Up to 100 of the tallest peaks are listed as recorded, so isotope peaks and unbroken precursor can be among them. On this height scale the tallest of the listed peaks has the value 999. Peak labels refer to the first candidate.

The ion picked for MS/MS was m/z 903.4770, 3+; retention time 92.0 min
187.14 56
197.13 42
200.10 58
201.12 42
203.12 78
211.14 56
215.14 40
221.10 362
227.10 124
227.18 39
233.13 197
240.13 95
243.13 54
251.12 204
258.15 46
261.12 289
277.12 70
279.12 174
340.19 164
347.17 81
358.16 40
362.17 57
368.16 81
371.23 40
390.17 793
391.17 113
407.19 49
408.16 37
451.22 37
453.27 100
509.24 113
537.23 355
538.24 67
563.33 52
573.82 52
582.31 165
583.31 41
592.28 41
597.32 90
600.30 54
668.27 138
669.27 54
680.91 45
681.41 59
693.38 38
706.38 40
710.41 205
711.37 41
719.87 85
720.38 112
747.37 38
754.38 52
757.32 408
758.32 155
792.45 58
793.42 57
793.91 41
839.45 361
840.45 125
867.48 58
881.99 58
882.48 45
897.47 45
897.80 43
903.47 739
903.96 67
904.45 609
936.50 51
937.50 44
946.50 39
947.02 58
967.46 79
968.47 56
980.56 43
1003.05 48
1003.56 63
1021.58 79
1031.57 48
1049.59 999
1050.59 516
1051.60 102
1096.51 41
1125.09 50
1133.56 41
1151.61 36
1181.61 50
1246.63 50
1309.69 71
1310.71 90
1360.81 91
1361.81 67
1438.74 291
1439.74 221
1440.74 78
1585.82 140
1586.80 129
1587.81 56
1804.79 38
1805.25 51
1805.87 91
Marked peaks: 867.48: y7, 980.56: y8, 1360.81: y12, 680.91: y12(2+), 881.99: y16(2+), 946.50: y17(2+), 1003.05: y18(2+), 1125.09: y20(2+), 1181.61: y21(2+), 200.10: b2, 347.17: b3, 1246.63: y22-NH3(2+), 897.47: precursor-H2O(3+), 681.41: y12(2+)+i, 882.48: y16(2+)+i, 897.80: precursor-H2O(3+)+i, 1361.81: y12+i
Candidate peptides: {"QAFLDELESSDLPVALLLAQHKDR": 0.90}
Mods: none; Elemental formula: C120H194N32O39; Precursor error: -3.3 ppm; Matched intensity: 8%; Cleavages seen: 9 of 23; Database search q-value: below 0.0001; Source protein: CDK-activating kinase assembly factor MAT1 (MNAT1, P51948); Protein positions: 181-204; Organism: Homo sapiens; Measured neutral mass: 2707.409 Da; Order not fixed by the main ion series: Q1-A2, D5-E6, S9-L12, P13-L16, L18-R24

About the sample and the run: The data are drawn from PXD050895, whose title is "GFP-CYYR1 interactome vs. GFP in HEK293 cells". Sampled organism(s): Homo sapiens. The sample: strain: HEK293; material: cell lysate; extract: GFP-Trap affinity pull-down. Enzyme used for proteolysis: trypsin. Tandem mass spectra were obtained on Q Exactive HF-X by means of HCD fragmentation.